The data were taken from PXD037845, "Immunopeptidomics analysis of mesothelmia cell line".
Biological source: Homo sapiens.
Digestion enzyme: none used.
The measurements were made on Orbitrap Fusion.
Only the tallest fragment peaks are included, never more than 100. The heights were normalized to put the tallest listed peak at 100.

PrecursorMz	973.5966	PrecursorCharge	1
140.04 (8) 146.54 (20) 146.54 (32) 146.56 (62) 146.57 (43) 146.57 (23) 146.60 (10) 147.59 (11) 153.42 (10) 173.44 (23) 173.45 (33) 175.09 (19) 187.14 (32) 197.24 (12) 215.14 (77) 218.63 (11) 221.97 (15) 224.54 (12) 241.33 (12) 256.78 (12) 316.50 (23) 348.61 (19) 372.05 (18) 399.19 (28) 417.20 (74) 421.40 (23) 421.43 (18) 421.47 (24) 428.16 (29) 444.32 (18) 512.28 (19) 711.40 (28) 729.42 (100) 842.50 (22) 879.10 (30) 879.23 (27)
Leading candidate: TLSDIKALI
ID confidence: 0.98
Close rivals: none in contention
Modifications: none
Calculated monoisotopic mass: 972.5855 Da
Mass error: +3.9 ppm
Explained intensity: 41%
Backbone bonds with an ion: 5 of 8
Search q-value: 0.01
Protein: Alpha-actinin-4 (ACTN4, O43707)
Precursor neutral mass: 972.589 Da
Order taken from the database: T1-L2, S3-D4, K6-A7
Annotated peaks:
  729.42 b7
  215.14 b2
  417.20 b4
  187.14 a2
  399.19 b4-18
  711.40 b7-18
  842.50 b8
  512.28 b5-18
  444.32 y4